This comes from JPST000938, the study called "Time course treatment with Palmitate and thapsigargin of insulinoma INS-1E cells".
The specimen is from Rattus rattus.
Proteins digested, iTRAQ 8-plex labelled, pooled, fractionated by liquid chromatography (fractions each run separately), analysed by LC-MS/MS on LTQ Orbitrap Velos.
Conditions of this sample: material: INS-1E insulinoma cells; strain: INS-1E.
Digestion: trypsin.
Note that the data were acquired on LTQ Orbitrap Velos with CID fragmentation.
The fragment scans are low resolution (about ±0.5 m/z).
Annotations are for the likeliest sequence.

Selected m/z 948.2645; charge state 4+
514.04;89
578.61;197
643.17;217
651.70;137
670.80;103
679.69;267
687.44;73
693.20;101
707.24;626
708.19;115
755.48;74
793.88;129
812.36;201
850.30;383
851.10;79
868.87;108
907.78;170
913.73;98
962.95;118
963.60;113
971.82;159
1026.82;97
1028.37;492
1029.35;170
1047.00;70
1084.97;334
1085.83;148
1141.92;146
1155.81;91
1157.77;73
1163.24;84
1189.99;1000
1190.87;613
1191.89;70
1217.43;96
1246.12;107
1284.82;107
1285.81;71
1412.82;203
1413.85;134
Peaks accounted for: 514.04 -> b6(2+), 578.61 -> b7(2+), 643.17 -> b8(2+), 707.24 -> b9(2+), 812.36 -> b11(2+), 850.30 -> y13(2+), 868.87 -> b12(2+), 907.78 -> y14(2+), 913.73 -> b5, 971.82 -> y15(2+), 1026.82 -> b6, 1028.37 -> y16(2+), 1047.00 -> b15(2+), 1084.97 -> y17(2+), 1155.81 -> b7, 1189.99 -> y19(2+), 1217.43 -> b18(2+), 1284.82 -> b8, 1285.81 -> b8 isotope, 1412.82 -> b9, 1413.85 -> b9 isotope
Leading candidate: [iTRAQ8plex]-ERPLLLEEQPLLLQDLLDQERQEQQQQR
Confidence in the match: high
Next best: nothing close
PTMs: an iTRAQ 8-plex tag on the N-terminus
Monoisotopic mass: 3789.0328 Da
Precursor mass error: -1.0 ppm
Intensity explained: 65%
Neutral mass: 3789.029 Da
Order not fixed by the main ion series: E1-L5, P10-L11, L16-D18, Q19-R28